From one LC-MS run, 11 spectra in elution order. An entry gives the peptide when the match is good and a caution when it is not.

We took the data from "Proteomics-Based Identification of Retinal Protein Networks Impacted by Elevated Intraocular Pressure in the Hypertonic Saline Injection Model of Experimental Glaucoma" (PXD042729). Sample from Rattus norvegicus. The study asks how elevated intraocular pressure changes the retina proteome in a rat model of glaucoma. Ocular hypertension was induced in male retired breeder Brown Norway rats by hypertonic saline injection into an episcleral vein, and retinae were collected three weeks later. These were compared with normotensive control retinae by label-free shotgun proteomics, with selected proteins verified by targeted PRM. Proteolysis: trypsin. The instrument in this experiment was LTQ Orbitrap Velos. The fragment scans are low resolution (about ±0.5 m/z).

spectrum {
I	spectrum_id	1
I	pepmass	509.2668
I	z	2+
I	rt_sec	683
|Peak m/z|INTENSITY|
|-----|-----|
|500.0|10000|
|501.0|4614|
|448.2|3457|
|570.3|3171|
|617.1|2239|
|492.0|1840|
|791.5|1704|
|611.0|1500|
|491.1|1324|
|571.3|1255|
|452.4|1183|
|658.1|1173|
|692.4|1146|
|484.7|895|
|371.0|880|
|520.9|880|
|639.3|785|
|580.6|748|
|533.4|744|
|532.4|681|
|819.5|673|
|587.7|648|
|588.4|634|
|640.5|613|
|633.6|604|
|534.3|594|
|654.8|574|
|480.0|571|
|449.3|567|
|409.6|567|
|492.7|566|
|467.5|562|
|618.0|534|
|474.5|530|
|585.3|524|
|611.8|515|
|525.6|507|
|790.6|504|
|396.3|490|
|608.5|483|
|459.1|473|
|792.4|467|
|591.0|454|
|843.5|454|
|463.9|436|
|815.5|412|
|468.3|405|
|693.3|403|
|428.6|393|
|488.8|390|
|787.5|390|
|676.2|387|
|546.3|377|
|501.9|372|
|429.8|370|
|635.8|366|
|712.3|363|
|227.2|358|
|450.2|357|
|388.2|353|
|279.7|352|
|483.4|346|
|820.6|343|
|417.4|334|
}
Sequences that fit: unidentified

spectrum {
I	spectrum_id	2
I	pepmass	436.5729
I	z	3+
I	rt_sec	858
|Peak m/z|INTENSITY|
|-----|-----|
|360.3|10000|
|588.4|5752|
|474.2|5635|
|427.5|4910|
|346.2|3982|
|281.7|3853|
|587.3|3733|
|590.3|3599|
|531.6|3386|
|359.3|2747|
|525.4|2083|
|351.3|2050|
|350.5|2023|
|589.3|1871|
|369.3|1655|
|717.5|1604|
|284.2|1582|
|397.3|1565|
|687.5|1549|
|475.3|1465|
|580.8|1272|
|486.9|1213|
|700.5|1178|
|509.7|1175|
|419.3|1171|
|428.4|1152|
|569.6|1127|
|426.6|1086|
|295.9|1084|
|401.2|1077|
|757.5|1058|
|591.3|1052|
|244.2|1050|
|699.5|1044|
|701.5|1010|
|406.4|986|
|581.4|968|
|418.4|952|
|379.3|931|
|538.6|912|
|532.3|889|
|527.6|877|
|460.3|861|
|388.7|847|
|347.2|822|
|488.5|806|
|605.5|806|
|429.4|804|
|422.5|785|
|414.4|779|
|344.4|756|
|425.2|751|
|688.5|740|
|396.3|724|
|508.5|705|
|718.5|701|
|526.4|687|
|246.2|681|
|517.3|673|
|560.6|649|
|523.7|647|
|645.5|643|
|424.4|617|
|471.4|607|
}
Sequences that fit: {"FKASGVEGADVVK isolated at M+1": "medium, 80%"}
Matched peaks: [(460.3, "y4"), (588.4, "y6"), (717.5, "y7"), (359.3, "y7 2+"), (590.3, "b6"), (295.9, "b6 2+"), (360.3, "b7 2+"), (388.7, "b8 2+"), (424.4, "b9 2+"), (531.6, "b11 2+ or y5"), (580.8, "y12 2+ or b12 2+"), (589.3, "y6 isotope"), (591.3, "b6 isotope"), (718.5, "y7 isotope")]

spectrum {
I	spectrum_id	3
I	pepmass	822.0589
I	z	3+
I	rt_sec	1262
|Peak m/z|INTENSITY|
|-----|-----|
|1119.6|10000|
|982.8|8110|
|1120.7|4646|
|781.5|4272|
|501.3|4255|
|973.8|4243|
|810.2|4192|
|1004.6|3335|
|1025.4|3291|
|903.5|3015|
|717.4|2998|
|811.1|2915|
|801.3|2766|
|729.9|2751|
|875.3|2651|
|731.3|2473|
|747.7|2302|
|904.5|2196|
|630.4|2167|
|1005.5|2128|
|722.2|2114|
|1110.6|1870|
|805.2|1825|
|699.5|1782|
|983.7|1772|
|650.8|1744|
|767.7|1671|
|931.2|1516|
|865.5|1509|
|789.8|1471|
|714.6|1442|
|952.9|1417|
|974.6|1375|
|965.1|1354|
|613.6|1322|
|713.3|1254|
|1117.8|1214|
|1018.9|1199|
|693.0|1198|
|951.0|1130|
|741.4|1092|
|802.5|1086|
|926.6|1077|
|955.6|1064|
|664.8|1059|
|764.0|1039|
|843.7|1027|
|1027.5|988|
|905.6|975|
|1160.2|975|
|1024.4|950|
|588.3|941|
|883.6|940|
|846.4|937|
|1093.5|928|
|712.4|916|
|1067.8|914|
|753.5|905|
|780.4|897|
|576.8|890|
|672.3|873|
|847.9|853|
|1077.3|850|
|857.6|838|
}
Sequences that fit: {"IISANGC[Carbamidomethyl]KVDNSSLTGESEPQTR isolated at M+1": "medium, 80%"}
Matched peaks: [(501.3, "y4"), (630.4, "y5"), (717.4, "y6"), (846.4, "y7"), (903.5, "y8"), (1004.6, "y9"), (926.6, "b9-NH3"), (904.5, "y8 isotope"), (1005.5, "y9 isotope")]

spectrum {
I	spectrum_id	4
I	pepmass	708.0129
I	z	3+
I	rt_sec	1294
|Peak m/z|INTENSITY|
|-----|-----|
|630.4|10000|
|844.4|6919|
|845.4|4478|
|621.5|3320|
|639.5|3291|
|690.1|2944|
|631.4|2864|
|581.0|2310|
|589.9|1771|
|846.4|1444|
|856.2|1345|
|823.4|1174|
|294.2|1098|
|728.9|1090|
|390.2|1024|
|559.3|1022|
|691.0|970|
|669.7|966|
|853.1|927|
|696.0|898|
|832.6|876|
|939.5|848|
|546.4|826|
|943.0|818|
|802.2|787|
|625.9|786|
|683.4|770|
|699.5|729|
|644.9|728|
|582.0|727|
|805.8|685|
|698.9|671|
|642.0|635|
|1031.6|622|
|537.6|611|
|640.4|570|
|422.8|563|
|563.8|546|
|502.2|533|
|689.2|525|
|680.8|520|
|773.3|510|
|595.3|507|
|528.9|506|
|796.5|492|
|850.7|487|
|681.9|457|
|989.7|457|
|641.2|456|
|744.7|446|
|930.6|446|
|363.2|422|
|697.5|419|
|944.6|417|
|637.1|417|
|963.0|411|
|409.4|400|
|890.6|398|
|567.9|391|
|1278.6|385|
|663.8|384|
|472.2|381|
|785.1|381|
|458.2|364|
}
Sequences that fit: no confident match

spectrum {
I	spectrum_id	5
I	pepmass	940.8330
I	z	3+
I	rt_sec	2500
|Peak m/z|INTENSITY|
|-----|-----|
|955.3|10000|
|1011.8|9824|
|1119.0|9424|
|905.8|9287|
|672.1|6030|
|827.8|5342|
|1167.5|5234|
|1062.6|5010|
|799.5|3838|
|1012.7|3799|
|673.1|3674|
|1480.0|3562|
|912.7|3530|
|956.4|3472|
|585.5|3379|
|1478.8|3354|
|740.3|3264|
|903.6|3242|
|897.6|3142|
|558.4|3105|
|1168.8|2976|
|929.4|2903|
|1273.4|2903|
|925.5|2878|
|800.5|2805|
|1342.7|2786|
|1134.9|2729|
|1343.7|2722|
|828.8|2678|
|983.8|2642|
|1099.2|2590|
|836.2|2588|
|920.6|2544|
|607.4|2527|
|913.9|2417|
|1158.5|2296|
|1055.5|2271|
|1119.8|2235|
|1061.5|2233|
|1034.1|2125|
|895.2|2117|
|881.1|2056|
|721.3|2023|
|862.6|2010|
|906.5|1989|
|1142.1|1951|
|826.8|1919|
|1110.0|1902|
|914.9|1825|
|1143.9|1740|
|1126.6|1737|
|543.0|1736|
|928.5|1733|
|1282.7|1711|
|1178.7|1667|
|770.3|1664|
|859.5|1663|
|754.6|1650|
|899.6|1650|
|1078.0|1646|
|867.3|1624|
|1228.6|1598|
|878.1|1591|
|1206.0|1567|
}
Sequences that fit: {"RDYIDHVSQVEPVDGVVLVDPELVK": "fairly high, 90%"}
Matched peaks: [(585.5, "y5"), (799.5, "y7"), (912.7, "y8"), (1282.7, "y12"), (1478.8, "y14"), (740.3, "y14 2+"), (899.6, "b7"), (607.4, "b10 2+"), (1342.7, "b11"), (672.1, "b11 2+"), (770.3, "b13 2+"), (827.8, "b14 2+"), (905.8, "b16 2+"), (955.3, "b17 2+"), (1119.0, "b20 2+"), (1167.5, "b21 2+"), (1011.8, "y9 or b18 2+"), (1343.7, "b11 isotope"), (1480.0, "y14 isotope")]

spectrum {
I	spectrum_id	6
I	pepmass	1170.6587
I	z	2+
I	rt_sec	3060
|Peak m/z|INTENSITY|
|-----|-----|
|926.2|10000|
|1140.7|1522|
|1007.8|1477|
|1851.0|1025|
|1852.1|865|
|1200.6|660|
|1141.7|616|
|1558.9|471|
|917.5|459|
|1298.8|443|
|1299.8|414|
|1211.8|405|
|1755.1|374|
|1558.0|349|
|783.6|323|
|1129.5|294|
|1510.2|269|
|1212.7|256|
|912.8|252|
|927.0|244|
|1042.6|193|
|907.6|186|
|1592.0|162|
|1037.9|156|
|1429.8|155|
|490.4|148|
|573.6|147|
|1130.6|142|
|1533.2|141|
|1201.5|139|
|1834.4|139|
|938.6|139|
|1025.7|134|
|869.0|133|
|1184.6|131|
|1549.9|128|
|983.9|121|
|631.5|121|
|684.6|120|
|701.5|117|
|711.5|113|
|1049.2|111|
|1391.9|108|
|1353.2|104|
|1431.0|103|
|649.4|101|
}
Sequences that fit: {"VQVYPPVGAMSAPTQLQLSLLK": "fairly high, 90%"}
Matched peaks: [(1140.7, "y10"), (1211.8, "y11"), (1298.8, "y12"), (1558.0, "y15"), (1851.0, "y18"), (926.2, "y18 2+"), (1007.8, "y19 2+"), (783.6, "b7"), (1129.5, "b11"), (1200.6, "b12"), (1130.6, "b11 isotope"), (1141.7, "y10 isotope"), (1201.5, "b12 isotope"), (1212.7, "y11 isotope"), (1299.8, "y12 isotope"), (1852.1, "y18 isotope")]

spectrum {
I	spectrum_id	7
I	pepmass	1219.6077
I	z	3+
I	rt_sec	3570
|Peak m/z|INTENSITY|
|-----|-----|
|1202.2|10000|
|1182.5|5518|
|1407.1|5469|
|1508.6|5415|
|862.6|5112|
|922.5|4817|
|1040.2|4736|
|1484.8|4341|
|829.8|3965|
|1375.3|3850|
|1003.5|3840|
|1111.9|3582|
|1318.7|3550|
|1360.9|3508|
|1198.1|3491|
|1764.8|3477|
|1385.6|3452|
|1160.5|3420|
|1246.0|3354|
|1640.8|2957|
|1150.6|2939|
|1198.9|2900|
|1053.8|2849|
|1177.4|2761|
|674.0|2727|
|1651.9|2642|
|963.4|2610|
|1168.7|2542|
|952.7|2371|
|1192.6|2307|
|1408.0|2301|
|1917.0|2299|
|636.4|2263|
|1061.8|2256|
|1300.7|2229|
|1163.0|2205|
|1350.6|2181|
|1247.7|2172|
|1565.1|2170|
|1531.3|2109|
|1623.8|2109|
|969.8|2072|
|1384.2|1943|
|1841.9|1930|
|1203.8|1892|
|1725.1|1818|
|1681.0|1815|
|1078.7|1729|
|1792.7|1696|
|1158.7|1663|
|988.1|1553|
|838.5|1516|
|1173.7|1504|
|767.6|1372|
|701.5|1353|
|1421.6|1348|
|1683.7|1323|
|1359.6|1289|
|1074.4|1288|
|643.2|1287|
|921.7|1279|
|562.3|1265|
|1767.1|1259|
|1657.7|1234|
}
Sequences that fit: {"ALTGEGRSVYVVDDASVLGAQDSTVYGDSAGEKALR": "low, 60%"}
Matched peaks: [(1003.5, "y10"), (969.8, "y19 2+"), (1565.1, "y30 2+"), (1657.7, "y32 2+"), (767.6, "b15 2+"), (1246.0, "b25 2+"), (1247.7, "y12-H2O"), (1318.7, "b26-H2O 2+"), (1640.8, "b33-H2O 2+")]

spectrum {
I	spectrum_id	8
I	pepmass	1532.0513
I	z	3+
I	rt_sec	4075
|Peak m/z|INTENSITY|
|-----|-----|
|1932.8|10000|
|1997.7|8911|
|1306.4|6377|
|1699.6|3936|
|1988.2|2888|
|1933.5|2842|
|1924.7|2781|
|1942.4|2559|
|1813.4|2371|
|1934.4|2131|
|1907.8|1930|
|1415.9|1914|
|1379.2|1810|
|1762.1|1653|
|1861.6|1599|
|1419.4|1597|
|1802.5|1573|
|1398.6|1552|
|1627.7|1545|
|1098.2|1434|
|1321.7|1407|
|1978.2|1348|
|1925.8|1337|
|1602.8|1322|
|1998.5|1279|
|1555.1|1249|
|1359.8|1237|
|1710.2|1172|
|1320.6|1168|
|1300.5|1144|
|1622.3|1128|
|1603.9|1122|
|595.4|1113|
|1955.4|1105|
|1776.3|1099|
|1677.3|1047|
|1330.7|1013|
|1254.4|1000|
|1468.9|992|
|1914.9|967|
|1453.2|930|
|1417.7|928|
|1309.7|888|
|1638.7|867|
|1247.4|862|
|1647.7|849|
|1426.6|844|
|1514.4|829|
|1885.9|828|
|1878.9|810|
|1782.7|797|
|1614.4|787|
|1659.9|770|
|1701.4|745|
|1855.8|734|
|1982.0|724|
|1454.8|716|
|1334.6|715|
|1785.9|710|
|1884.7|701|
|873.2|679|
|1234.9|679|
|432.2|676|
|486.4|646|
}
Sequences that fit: no peptide assigned

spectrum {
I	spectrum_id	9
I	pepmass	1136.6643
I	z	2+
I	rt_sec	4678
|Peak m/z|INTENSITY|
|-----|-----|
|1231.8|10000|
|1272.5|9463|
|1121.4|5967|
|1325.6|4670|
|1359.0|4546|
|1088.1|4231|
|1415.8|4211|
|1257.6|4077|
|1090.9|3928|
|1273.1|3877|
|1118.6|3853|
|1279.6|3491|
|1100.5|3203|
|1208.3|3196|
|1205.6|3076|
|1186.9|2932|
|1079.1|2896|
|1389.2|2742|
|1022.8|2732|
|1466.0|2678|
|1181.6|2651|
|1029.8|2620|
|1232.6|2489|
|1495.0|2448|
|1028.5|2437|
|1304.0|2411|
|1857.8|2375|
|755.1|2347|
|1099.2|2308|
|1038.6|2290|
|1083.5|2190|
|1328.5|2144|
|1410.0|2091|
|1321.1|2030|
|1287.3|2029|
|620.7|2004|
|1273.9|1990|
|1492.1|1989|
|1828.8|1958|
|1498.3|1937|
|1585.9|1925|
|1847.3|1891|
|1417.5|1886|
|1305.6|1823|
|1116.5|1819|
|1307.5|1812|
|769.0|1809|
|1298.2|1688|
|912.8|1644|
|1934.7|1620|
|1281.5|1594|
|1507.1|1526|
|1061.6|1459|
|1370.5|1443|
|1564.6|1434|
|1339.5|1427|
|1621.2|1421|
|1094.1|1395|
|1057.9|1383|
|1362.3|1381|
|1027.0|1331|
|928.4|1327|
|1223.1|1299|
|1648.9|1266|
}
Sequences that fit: unknown

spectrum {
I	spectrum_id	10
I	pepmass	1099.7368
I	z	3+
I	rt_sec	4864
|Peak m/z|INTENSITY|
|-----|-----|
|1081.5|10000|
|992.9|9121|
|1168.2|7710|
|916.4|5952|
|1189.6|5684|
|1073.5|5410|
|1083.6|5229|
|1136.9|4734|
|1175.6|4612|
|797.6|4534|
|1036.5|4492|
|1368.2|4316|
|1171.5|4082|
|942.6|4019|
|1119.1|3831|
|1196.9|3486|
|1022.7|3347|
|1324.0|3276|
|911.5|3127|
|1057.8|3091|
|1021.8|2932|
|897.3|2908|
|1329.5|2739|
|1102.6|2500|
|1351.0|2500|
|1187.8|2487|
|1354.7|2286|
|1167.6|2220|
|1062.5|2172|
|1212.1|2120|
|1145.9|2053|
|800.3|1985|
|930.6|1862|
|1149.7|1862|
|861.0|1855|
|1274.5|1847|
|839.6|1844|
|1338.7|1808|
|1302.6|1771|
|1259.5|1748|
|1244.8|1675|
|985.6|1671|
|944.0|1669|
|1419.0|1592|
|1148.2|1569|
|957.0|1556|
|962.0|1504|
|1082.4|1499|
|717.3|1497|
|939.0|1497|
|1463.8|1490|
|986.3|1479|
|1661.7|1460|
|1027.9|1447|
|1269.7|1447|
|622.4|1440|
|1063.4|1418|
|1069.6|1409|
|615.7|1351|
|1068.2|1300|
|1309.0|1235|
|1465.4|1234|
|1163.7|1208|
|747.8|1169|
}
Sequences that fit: unknown

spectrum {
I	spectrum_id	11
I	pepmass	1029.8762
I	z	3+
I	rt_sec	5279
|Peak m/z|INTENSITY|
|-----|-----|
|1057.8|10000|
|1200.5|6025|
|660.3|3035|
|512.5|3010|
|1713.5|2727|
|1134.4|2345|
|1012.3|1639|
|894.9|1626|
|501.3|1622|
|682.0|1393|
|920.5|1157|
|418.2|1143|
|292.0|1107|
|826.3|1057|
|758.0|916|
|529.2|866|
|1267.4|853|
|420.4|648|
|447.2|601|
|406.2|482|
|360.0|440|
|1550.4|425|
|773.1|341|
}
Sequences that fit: none found